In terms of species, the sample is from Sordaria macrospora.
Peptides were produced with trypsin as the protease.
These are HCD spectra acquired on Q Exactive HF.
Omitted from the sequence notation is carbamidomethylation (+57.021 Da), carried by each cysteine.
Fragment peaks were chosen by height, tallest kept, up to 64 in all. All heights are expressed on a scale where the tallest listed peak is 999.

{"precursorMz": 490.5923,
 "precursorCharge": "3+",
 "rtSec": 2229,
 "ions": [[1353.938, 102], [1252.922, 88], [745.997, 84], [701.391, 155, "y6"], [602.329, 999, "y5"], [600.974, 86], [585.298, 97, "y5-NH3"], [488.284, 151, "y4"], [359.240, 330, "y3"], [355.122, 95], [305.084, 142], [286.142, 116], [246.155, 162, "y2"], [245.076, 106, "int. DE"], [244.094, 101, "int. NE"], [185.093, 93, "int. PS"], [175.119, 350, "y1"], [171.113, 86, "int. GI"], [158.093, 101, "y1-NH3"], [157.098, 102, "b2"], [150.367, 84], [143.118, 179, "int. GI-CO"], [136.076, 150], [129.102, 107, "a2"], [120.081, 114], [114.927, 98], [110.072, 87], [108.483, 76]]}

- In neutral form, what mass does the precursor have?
  1468.755 Da; that is (m/z − 1.00728) times 3.

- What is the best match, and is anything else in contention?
  VGIDEPSAVNEIAR
Posterior probability: 0.99
Other possibilities: none found

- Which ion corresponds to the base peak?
  The peak at m/z 602.329 belongs to y5, i.e. the last 5 residues (NEIAR), charge 1+.

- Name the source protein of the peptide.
  BTB domain transcription factor (SMACR_00291, A0A8S9A470), residues 122 to 135.